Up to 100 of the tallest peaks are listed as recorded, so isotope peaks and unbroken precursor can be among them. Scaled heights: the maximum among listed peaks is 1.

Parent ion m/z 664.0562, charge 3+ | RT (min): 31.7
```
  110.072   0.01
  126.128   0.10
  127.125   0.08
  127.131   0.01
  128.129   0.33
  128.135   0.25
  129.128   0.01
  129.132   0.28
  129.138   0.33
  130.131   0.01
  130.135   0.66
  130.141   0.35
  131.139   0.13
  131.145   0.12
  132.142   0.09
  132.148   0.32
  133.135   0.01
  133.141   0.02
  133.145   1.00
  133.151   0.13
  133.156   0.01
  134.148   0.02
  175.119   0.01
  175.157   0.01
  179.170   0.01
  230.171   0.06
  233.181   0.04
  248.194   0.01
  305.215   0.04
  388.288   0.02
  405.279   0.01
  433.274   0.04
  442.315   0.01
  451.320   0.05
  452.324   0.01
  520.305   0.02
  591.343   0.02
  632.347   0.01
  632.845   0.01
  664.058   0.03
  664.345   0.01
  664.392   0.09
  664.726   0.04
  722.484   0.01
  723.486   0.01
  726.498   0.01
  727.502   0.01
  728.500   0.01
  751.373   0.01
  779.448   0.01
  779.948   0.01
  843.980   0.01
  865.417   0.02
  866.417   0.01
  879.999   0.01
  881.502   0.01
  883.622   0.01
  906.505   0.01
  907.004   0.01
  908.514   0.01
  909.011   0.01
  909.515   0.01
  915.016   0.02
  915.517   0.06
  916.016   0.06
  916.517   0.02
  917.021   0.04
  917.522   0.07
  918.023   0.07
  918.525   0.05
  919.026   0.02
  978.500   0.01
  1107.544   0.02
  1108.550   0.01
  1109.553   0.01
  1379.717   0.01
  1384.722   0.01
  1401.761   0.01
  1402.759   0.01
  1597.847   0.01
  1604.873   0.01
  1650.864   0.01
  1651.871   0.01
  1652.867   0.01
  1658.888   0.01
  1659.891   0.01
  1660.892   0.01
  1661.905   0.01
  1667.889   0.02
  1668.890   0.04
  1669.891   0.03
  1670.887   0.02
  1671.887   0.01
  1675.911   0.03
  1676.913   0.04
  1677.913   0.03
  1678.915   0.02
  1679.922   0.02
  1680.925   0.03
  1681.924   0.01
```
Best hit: (tmtpro)-QSAC(cam)NLEK(tmtpro)K(tmtpro)
ID confidence: 99%
Mods: a TMTpro tag on the N-terminus, carbamidomethylation on C4, a TMTpro tag on K8 and a TMTpro tag on K9
Formula: C67[13C]21H151N17[15N]6O25S
Precursor mass error: -1.6 ppm
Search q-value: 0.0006
Protein match: Myosin-9 (MYH9, P35579)
Organism: Homo sapiens
Residues whose order the peaks leave open: none
Peak identities: 451.320 = y1; 883.622 = y2; 442.315 = y2^2; 779.448 = y8^2; 433.274 = b1; 520.305 = b2; 591.343 = b3; 751.373 = b4; 865.417 = b5; 978.500 = b6; 1107.544 = b7; 405.279 = a1; 664.058 = precursor^3; 305.215 = whole tag; 126.128 = reporter ion; 127.125 = reporter ion; 127.131 = reporter ion; 128.129 = reporter ion; 128.135 = reporter ion; 129.128 = reporter ion; 129.132 = reporter ion; 129.138 = reporter ion; 130.131 = reporter ion; 130.135 = reporter ion; 130.141 = reporter ion; 131.139 = reporter ion; 131.145 = reporter ion; 132.142 = reporter ion; 132.148 = reporter ion; 133.141 = reporter ion; 133.145 = reporter ion; 133.151 = reporter ion; 133.156 = reporter ion; 134.148 = reporter ion; 452.324 = y1 M+1; 779.948 = y8^2 M+1; 866.417 = b5 M+1; 1108.550 = b7 M+1; 1109.553 = b7 M+2

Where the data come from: Cells lysed in strong lysis buffer, trypsin digestion, TMT labelling, glycopeptide enrichment with phenylboronic acid beads (glyco proteome), off-line pre-fractionation, nano-LC-MS/MS on Orbitrap (Q Exactive Plus / Exploris 480). Sample conditions: organism: Homo sapiens; influenza A virus; strain: A549; material: cells; fraction: F14. Digestion was done with trypsin. The peptide ions were fragmented by HCD.